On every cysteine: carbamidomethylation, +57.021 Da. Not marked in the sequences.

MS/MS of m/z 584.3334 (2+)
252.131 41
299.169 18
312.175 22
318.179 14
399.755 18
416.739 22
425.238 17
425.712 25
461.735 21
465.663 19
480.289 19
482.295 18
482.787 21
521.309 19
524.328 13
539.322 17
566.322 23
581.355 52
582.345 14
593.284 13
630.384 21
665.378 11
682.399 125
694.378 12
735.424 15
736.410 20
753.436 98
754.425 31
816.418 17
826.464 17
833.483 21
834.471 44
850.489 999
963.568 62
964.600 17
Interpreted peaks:
- 312.175: y2 +HR
- 524.328: y4 +VL
- 581.355: y5 +G
- 682.399: y6 +T
- 753.436: y7 +A
- 850.489: y8 +P
- 963.568: y9 +L
- 482.295: y9^2
- 318.179: b3 +GFL
- 665.378: y6-17
- 735.424: y7-18
- 736.410: y7-17
- 416.739: y8-18^2
- 539.322: internal PATGVL
Candidates:
* GFLPATGVLHR - 99%
Modifications: none | Formula: C54H86N16O13 | Error: -3.2 ppm | Bonds covered: 7 of 10 | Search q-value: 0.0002 | Precursor neutral mass: 1166.652 Da | Stretches of unproven order: G1-F2, V8-L9, H10-R11

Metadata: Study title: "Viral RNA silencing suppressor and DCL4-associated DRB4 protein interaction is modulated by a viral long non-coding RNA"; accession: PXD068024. The sample is from Nicotiana benthamiana. Experimental condition: material: leaf; treatment: TurboID-EYFP-p14 (bait); extract: streptavidin enrichment of biotinylated proteins; dose: 200 µM biotin; time: 40 h post-infiltration plus 6 h biotin; method: timsTOF Pro 2, DDA. The proteins had been digested by trypsin.